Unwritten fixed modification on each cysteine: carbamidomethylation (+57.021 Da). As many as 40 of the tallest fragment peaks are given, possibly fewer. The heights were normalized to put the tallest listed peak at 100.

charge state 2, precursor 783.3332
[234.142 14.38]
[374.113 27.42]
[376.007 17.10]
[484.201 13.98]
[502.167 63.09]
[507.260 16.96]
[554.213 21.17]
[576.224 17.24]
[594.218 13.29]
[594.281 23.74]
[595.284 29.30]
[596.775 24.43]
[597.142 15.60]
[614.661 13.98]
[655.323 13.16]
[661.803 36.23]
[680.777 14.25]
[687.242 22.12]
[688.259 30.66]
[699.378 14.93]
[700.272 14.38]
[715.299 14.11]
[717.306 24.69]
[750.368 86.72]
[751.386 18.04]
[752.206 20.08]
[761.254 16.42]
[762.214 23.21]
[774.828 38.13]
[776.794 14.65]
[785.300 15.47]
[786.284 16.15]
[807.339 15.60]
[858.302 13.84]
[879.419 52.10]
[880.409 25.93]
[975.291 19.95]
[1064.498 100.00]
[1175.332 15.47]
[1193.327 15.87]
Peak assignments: y2 at 234.142, y4 at 507.260, y5 at 594.281, y7 at 750.368, y8 at 879.419, y10 at 1064.498, y11++ at 596.775, b3 at 374.113, b4 at 502.167, b6 at 687.242, y13-NH3++ at 717.306, parent-NH3++ at 774.828
Rank 1: N[Deamidated]EEQGQEGVSCLSK (very strong)
Formula: C61H100N18O28S
Calculated mass: 1564.6675 Da
Precursor error: -10.0 ppm
Share of listed intensity explained: 49%
Cleavages seen: 7 of 13
Observed mass: 1564.652 Da

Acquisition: Conditions of this sample: organism: Macaca fascicularis; material: sperm. Enzymatic digestion was performed using trypsin. Recorded on timsTOF Pro.